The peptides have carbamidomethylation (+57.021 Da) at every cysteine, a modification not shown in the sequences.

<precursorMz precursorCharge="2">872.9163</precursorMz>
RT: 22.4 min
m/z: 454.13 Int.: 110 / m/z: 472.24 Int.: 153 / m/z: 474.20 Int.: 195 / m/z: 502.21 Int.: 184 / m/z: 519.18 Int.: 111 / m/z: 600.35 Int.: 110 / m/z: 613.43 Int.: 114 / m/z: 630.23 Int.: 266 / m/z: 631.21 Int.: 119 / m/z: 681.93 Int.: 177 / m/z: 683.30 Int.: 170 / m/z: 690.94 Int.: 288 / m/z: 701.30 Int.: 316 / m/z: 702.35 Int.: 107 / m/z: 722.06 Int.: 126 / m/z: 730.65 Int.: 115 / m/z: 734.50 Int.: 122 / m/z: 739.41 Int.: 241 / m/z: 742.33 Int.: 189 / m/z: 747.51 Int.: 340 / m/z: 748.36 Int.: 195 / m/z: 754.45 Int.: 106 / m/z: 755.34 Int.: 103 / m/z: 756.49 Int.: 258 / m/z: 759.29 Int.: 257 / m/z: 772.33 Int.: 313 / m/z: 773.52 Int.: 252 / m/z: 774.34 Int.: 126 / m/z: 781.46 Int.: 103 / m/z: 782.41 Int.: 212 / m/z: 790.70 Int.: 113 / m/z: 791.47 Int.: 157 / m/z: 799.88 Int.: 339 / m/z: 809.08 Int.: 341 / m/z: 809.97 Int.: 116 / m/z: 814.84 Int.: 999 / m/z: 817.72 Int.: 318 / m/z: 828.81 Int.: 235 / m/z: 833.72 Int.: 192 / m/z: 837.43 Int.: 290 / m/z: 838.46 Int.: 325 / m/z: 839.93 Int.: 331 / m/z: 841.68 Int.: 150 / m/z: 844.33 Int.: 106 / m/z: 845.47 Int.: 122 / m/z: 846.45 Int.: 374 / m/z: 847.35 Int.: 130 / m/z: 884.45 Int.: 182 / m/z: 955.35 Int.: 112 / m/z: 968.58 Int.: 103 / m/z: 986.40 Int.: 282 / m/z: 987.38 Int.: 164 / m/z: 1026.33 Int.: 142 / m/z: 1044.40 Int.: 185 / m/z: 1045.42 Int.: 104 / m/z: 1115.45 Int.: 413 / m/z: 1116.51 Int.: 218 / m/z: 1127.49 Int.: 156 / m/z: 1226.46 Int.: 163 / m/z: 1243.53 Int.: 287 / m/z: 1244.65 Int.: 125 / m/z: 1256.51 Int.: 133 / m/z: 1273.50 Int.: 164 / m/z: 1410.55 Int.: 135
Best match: YSNHQELTATQHTSK 99%
Mass error: +0.2 ppm
Share of listed intensity explained: 43%
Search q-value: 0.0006
Species: Trypanosoma cruzi
Neutral mass: 1743.818 Da
Residues whose order the peaks leave open: Y1-N3, L7-T8, T13-S14
Assignments:
454.13 → y4-H2O
472.24 → y4
474.20 → a4
502.21 → b4
600.35 → y5
630.23 → b5
631.21 → b5 iso1
683.30 → y6-H2O
690.94 → y12²⁺
701.30 → y6
702.35 → y6 iso1
759.29 → b6
772.33 → y7
799.88 → b14²⁺
844.33 → a7
955.35 → b8-H2O
986.40 → y9
987.38 → y9 iso1
1026.33 → b9-H2O
1044.40 → b9
1045.42 → b9 iso1
1115.45 → y10
1116.51 → y10 iso1
1127.49 → b10-H2O
1243.53 → y11
1244.65 → y11 iso1
1256.51 → b11-NH3
1273.50 → b11
1410.55 → b12

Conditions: The analysed material came from Trypanosoma cruzi Dm28c. Sample details: strain: Dm28c; treatment: pull-down bait TcSub2. Protease for the digest: trypsin. Recorded on LTQ Orbitrap XL ETD. Fragment tolerance: 0.5 m/z.